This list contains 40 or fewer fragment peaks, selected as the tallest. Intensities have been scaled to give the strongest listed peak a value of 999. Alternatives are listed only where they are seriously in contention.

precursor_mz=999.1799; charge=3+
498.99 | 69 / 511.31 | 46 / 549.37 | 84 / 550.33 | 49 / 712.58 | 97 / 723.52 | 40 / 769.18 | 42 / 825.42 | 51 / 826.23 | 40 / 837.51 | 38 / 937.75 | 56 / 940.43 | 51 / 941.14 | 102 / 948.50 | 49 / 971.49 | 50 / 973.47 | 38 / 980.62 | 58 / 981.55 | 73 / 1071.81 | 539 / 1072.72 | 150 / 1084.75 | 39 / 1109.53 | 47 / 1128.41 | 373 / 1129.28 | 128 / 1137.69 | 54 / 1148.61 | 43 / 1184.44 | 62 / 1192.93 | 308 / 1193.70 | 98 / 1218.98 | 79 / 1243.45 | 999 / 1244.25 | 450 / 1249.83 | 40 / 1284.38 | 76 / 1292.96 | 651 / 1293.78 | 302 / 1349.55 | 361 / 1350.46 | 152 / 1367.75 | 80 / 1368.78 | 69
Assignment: ANILVTELFDTELIGEGALPSYEHAHR [probable, 90%]
Modified residues: none
Elemental formula: C134H207N35O43
Theoretical neutral mass: 2994.5087 Da
Precursor error: +3.1 ppm
Cleavages seen: 13 of 26
Organism: Homo sapiens
Neutral mass: 2994.518 Da
Residues the ladder does not order: A1-N2, F9-D10, T11-E12, G15-A18, P20-R27
Explained peaks: y22(2+) at 1243.45, y23(2+) at 1292.96, y19(2+) at 1071.81, y20(2+) at 1128.41, y24(2+) at 1349.55, y21(2+) at 1192.93, y13(2+) at 712.58, y8(2+) at 498.99, y25(3+) at 937.75, y15(2+) at 825.42, y17(2+) at 940.43, y9 at 1109.53, b5 at 511.31, y14(2+) at 769.18, b7-H2O at 723.52, b8-NH3 at 837.51

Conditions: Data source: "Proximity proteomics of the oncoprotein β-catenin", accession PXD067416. Origin (species): Homo sapiens. The sample: strain: HEK293T; material: cells, streptavidin pull-down of biotinylated proteins; treatment: biotin; dose: 50 µM biotin; time: 18 h biotin labelling; medium: DMEM with 10% fetal bovine serum. Proteins were cut into peptides with trypsin. The peptide ions were fragmented by CID; the mass spectrometer was LTQ Orbitrap Velos. Fragment tolerance: 0.5 m/z.